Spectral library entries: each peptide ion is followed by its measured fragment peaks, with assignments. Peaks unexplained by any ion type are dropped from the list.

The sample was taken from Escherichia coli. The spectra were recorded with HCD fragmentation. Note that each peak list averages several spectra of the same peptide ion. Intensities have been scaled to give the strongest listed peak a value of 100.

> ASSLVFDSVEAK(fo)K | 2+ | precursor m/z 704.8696
120.0810(32) [imm F]
129.1025(36) [y1-18]
130.0866(16) [y1-17]
131.0819(11) [a2]
141.0660(10) [b2-18]
147.1132(31) [y1]
159.0768(22) [b2]
228.0983(100) [b3-18]
246.1087(27) [b3]
270.1450(19) [internal SSL-18]
288.1571(10) [internal SSL]
303.2031(51) [y2]
331.1980(17) [a4]
332.1239(13) [internal FDS-18]
341.1824(36) [b4-18]
350.1356(17) [internal FDS]
357.1786(9) [internal EAK(fo)]
359.1940(17) [b4]
374.2407(46) [y3]
485.2752(16) [y4-18]
503.2836(33) [y4]
602.3534(11) [y5]
689.3826(25) [y6]
804.4116(25) [y7]
951.4807(46) [y8]
1050.5472(18) [y9]
Probability: 0.99

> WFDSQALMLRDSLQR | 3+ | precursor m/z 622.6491
157.1332(11) [internal AL-28]
159.0913(54) [imm W]
173.1281(26) [internal SL-28]
175.1186(20) [y1]
185.1282(9) [internal AL]
201.1227(12) [internal SL]
203.0658(6) [internal DS]
306.1593(25) [a2]
503.2925(41) [y4]
509.7750(7) [y8^2+]
516.2584(8) [internal MLRD]
566.3186(10) [y9^2+]
601.8359(20) [y10^2+]
618.3193(10) [y5]
665.8638(9) [y11^2+]
709.3805(56) [y12^2+]
757.8891(7) [y13-18^2+]
758.3885(9) [y13-17^2+]
766.8941(100) [y13^2+]
840.4279(71) [y14^2+]
Probability: 0.99